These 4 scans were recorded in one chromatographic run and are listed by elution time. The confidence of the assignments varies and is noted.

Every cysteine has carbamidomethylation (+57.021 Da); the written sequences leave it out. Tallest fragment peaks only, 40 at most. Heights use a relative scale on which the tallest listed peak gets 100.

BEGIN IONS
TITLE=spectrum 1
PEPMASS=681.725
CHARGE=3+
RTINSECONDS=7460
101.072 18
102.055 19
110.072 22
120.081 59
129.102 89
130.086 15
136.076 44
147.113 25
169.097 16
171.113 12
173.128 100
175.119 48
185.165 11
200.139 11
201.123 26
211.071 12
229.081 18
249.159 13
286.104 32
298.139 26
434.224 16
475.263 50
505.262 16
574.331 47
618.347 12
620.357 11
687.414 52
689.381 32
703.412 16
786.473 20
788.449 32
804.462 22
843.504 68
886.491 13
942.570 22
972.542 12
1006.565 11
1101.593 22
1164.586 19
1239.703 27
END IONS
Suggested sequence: KTFVNITPAEVGVLVGKDR (high, 99%)
Residues whose order the peaks leave open: K1-I6, P8-A9, G12-V13, G16-D18
Assigned peaks: 102.055 (immonium E) | 120.081 (immonium F) | 169.097 (int(PA)) | 175.119 (y1) | 298.139 (int(PAE)) | 475.263 (y4) | 574.331 (y5) | 620.357 (y12++) | 687.414 (y6) | 703.412 (b6) | 804.462 (b7) | 843.504 (y8) | 942.570 (y9) | 972.542 (b9) | 1101.593 (b10) | 1239.703 (y12)

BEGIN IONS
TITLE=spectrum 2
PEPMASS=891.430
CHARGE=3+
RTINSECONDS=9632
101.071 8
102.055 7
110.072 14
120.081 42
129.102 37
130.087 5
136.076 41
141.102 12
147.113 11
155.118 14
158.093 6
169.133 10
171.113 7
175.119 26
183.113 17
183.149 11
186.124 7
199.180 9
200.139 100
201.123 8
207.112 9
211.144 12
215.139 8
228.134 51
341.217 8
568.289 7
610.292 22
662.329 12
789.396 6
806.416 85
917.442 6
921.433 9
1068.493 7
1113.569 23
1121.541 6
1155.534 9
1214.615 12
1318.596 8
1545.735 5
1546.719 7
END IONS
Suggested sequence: NIIGGLDEEGKGAVYSFDPVGSYQR isolated at M+1 (fairly high, 90%)
Residues whose order the peaks leave open: N1-I2, G4-K11, G12-V14, P19-V20, G21-Q24
Assigned peaks: 101.071 (immonium Q) | 102.055 (immonium E) | 120.081 (immonium F) | 136.076 (immonium Y) | 158.093 (y1-NH3) | 171.113 (int(IG)) | 175.119 (y1) | 186.124 (int(GK)) | 200.139 (a2) | 228.134 (b2) | 341.217 (b3) | 610.292 (y5) | 789.396 (y7-NH3) | 806.416 (y7) | 921.433 (y8) | 1068.493 (y9) | 1155.534 (y10) | 1318.596 (y11) | 1545.735 (y14)

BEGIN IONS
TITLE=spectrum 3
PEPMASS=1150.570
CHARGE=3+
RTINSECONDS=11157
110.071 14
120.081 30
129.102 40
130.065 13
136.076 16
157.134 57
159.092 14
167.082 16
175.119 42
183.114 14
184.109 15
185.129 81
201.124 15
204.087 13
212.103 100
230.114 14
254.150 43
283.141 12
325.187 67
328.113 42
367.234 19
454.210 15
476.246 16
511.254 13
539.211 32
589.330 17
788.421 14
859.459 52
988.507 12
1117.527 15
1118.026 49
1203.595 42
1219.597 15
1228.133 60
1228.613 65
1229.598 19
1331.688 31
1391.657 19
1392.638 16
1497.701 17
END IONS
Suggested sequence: ALLSAPNPDDPLANDVAEQWKTNEAQAIETAR isolated at M+1 (low, 45%); else ALLSAPN[Deamidated]PDDPLANDVAEQWKTNEAQAIETAR (very low, 25%); else ALLSAPNPDDPLAN[Deamidated]DVAEQWKTNEAQAIETAR (very low, 10%); else ALLSAPNPDDPLANDVAEQ[Deamidated]WKTNEAQAIETAR (very low, 5%)
Assigned peaks under the best match: 157.134 (a2) | 159.092 (immonium W) | 175.119 (y1) | 183.114 (int(LS-H2O)) | 184.109 (int(PN-CO)) | 185.129 (b2) | 201.124 (int(LS)) | 212.103 (int(PN)) | 230.114 (y4-NH3++) | 283.141 (int(APN)) | 328.113 (int(PDD)) | 367.234 (b4-H2O) | 476.246 (y4) | 511.254 (int(PLAND)) | 539.211 (int(PNPDD)) | 589.330 (y5) | 788.421 (y7) | 859.459 (y8) | 988.507 (y9) | 1203.595 (y11) | 1219.597 (y22-NH3++) | 1228.133 (y22++) | 1331.688 (y12) | 1391.657 (y25++)

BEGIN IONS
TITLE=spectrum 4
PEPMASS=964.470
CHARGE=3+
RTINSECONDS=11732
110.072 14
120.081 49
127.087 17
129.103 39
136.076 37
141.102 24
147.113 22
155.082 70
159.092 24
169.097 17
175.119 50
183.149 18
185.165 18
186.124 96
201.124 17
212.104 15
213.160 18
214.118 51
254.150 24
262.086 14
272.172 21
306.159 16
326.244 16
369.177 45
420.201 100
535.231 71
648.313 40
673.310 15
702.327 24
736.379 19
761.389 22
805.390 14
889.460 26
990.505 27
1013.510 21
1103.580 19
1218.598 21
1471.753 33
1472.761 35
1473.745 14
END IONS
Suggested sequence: QGSSGGEVTVEMNAAPGTDLTKLLNDMR (low, 60%)
Assigned peaks: 175.119 (y1) | 306.159 (y2) | 535.231 (y4) | 648.313 (y5) | 761.389 (y6) | 1473.745 (y13)

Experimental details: The biological material was derived from Homo sapiens. Recorded for this sample: material: peripheral blood mononuclear cells; treatment: untreated control; extract: cytoplasmic proteins; method: LC-MS/MS, Q Exactive. Acquired with HCD fragmentation.